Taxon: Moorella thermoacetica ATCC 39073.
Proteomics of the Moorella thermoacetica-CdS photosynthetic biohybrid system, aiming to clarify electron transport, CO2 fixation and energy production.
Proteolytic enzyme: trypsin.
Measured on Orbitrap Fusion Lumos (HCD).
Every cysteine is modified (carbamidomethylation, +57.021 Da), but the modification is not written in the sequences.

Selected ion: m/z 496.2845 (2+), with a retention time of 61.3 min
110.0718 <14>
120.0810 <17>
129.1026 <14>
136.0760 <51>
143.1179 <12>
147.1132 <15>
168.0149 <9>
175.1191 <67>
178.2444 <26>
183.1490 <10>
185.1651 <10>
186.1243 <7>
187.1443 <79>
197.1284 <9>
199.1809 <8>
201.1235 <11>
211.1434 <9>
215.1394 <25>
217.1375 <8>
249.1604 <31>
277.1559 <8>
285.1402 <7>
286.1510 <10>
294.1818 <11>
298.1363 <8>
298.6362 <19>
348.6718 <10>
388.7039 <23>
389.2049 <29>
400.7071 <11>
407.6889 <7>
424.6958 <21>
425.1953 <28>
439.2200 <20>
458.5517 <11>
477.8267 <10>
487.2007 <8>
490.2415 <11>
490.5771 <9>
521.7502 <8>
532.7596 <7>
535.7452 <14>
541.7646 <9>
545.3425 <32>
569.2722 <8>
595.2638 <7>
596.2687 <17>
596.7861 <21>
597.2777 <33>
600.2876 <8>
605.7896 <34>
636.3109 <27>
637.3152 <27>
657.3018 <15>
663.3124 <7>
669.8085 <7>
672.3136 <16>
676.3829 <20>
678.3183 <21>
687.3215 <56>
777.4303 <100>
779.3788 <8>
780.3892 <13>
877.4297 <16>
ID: TITMGISLR, 98%
Formula: C42H78N12O13S | Calculated mass: 990.5532 Da | Error: +1.3 ppm | Share of listed intensity explained: 27% | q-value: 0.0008 | Neutral mass: 990.554 Da | Order not fixed by the main ion series: T1-I2, G5-L8
Annotation: 175.1191 y1+ +R, 545.3425 y5+, 676.3829 y6+ +M, 777.4303 y7+ +T, 215.1394 b2+ +TI, 197.1284 b2-H2O+, 187.1443 a2+